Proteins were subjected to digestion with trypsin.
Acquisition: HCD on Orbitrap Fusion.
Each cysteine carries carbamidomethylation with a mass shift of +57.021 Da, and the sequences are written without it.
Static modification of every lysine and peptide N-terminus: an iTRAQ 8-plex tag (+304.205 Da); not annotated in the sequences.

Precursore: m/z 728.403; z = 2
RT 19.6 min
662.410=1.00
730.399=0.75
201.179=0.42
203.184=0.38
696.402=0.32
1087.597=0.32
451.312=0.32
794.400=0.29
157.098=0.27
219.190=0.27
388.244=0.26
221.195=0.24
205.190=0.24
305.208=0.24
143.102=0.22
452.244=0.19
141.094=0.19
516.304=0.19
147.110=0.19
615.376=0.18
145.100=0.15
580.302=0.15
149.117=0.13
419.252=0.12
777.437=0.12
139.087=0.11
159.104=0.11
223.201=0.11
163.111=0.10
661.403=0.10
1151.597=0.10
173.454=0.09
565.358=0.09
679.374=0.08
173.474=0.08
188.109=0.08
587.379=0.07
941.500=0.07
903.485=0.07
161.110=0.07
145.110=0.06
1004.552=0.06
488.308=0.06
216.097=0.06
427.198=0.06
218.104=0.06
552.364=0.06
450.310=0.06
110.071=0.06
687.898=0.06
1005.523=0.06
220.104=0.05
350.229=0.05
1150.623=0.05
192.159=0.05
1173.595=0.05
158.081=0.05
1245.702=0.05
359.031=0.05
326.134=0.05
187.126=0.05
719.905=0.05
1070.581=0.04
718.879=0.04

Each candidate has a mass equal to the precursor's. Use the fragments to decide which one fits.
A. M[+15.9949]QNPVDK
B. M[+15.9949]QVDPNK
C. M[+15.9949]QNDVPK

M[+15.9949]QVDPNK, listed as B. In terms of matched b and y ions, the counts are 4 for A, 9 for B and 4 for C.

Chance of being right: 99%
Matched peaks:
ion	m/z
y1	451.312
b1	452.244
b2-CH4SO	516.304
y2	565.358
b2	580.302
b3-CH4SO	615.376
y3	662.410
b3	679.374
prec-CH4SO++	696.402
b4-CH4SO	730.399
y4	777.437
b4	794.400
y6	1004.552